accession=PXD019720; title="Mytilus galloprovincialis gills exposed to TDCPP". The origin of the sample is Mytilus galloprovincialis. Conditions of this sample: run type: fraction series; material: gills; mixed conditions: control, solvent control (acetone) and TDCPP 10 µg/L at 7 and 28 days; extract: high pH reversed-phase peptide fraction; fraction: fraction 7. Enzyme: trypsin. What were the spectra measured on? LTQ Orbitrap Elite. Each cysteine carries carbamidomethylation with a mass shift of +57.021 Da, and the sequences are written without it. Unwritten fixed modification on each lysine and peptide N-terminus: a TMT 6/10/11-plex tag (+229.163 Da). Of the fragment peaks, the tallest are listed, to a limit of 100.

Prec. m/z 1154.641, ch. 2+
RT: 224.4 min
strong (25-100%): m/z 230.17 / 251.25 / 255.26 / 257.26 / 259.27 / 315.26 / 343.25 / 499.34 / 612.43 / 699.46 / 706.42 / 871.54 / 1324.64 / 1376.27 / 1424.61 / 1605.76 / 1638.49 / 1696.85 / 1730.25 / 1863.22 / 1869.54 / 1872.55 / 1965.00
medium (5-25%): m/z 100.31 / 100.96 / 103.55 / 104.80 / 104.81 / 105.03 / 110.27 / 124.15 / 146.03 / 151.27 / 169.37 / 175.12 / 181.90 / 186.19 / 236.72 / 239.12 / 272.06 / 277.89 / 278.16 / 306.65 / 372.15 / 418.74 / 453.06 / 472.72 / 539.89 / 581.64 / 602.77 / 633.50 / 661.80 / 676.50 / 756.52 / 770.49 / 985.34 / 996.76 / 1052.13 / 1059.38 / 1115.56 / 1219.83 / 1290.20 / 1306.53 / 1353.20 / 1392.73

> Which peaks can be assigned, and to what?
ion	m/z
y1 +R	175.12
y6	706.42
y11	1324.64
y15	1696.85
b1 +L	343.25
b3 +VG	499.34
b4 +L	612.43
b5 +S	699.46
b6 +A	770.49
b7 +T	871.54
a1	315.26
intact tag	230.17

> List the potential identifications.
1. LVGLSATLPNYEDVATFLR, 99%

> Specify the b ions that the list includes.
b1, b3, b4, b5, b6 and b7.

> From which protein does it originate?
U5 small nuclear ribonucleoprotein 200 kDa helicase (MGAL_10B073814, A0A8B6CVL6), residues 649 to 667.

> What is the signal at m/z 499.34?
Peak at m/z 499.34, assigned b3: the first 3 residues (LVG), charge 1+.